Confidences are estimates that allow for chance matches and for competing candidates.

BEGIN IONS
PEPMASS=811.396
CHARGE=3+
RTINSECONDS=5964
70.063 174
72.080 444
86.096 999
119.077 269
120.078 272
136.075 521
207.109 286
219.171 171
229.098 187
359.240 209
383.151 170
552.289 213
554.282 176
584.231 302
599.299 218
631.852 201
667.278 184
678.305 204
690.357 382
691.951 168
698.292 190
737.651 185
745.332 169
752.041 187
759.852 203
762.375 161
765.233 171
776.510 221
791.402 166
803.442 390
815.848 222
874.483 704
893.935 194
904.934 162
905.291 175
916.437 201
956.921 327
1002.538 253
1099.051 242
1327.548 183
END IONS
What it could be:
#1 FSYGEPMTVESTTQALCDLALR, probable, 90%
Modified residues: none
Formula: C105H166N26O36S2
Explained intensity: 50%
Cleavages seen: 7 of 21
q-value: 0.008
From protein: Proteasome subunit alpha type (L484_024735, W9RD00)
Stretches of unproven order: F1-E5, P6-T12, C17-L19, A20-R22
Peak identities: 359.240 is y3, 690.357 is y6, 803.442 is y7, 874.483 is y8, 1002.538 is y9, 552.289 is y10(2+), 584.231 is b5, 916.437 is y17-NH3(2+), 229.098 is int(PM), 70.063 is P immonium, 72.080 is V immonium, 86.096 is L/I immonium, 120.078 is F immonium, 136.075 is Y immonium

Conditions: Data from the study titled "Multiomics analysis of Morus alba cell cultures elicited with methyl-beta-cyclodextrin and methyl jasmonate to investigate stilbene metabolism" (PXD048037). The sample analysed here came from Morus alba. Sample details: material: suspension culture cells; extract: total protein, phenol extraction, tryptic digest. The digest was prepared with trypsin. Instrument and fragmentation method: 6550 iFunnel Q-TOF LC/MS, CID.